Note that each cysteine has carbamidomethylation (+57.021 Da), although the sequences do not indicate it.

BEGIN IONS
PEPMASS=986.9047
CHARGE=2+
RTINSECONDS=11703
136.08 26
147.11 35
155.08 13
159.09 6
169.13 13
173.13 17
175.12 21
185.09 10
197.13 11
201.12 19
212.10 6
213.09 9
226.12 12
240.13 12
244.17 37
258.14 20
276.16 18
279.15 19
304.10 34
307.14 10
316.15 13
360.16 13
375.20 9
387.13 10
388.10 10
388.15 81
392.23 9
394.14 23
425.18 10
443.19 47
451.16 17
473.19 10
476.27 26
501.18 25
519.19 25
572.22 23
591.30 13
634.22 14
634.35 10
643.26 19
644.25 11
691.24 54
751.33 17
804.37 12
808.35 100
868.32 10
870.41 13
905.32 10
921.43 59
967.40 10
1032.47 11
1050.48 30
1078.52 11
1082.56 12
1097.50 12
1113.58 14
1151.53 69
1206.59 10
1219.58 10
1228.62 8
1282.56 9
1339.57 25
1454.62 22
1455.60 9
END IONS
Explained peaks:
147.11 y1
276.16 y2
476.27 y4
591.30 y5
751.33 y6
808.35 y7
921.43 y8
1050.48 y9
1151.53 y10
1282.56 y11
1339.57 y12
1454.62 y13
388.15 b3
519.19 b4
634.22 b5
691.24 b6
258.14 y2-H2O
1032.47 y9-H2O
501.18 b4-H2O
905.32 b8-H2O
213.09 a2
360.16 a3
173.13 internal SI-CO
201.12 internal SI
304.10 internal MDG
316.15 internal DSI
394.14 internal FMD
451.16 internal FMDG
Candidate peptides: {"(-17.03)-QEFMDGMTELGCDSIEK": "99%"}
Calculated mass: 1971.7900 Da; Mass error: +2.4 ppm; Share of listed intensity explained: 62%; Bond coverage: 13 of 16; Source protein: DCN1-like protein 1 (DCUN1D1, Q96GG9); Position in protein: 120-136; Measured neutral mass: 1971.795 Da

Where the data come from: organism=Homo sapiens. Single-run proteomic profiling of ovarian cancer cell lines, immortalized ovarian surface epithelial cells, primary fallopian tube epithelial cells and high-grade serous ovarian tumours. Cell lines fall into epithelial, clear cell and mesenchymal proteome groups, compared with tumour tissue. Experimental condition: material: cell line; strain: OVKATE. The enzyme used for digestion was trypsin. The technique used to fragment the peptides was HCD.